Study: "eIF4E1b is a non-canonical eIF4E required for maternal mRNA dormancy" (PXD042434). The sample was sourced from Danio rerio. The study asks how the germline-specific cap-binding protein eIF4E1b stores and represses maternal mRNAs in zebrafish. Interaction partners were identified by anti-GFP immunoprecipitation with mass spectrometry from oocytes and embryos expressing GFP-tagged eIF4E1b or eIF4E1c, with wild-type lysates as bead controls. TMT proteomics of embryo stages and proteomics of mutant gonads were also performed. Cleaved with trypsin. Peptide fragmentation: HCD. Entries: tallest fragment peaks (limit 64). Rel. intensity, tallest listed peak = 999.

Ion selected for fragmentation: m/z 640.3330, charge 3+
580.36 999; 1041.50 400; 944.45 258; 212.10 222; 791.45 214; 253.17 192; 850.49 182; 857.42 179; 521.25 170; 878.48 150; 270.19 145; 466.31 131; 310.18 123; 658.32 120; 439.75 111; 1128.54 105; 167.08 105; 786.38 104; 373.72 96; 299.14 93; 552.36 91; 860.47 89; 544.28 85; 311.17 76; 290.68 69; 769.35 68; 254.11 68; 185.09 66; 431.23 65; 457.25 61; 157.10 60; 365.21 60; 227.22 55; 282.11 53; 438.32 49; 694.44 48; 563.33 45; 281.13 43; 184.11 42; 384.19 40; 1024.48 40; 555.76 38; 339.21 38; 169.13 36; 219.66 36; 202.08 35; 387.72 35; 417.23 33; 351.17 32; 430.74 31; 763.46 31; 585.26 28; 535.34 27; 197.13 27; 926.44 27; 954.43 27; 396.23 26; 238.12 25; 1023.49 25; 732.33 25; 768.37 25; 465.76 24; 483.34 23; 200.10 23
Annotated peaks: 310.18 y2, 457.25 y3, 544.28 y4, 658.32 y5, 786.38 y6, 857.42 y7, 944.45 y8, 1041.50 y9, 521.25 y9++, 1128.54 y10, 270.19 b2, 466.31 b4, 580.36 b5, 290.68 b5++, 339.21 b6++, 791.45 b7, 396.23 b7++, 878.48 b8, 439.75 b8++, 768.37 y6-H2O, 769.35 y6-NH3, 926.44 y8-H2O, 1023.49 y9-H2O, 1024.48 y9-NH3, 555.76 y10-H2O++, 253.17 b2-NH3, 563.33 b5-NH3, 387.72 b7-NH3++, 860.47 b8-H2O, 430.74 b8-H2O++, 431.23 b8-NH3++, 438.32 a4, 552.36 a5, 763.46 a7, 850.49 a8, 157.10 internal SP-CO, 167.08 internal SP-H2O, 169.13 internal PV-CO, 184.11 internal NP-CO, 185.09 internal SP, 197.13 internal PV, 200.10 internal AQ, 202.08 internal NS, 212.10 internal NP, 281.13 internal PNS-H2O, 299.14 internal PNS, 311.17 internal PVN, 384.19 internal PSAQ, 585.26 internal PSAQNS
Matches:
  IRPVNPNSPSAQNSFYK (high, 99%)
Mods: none
Calculated monoisotopic mass: 1917.9697 Da
Backbone bonds with an ion: 13 of 16
Source protein: Fragile X mental retardation syndrome-related protein 2 (fxr2, Q6NY99)
Organism: Danio rerio
Residues the ladder does not order: I1-R2, P3-V4, Y16-K17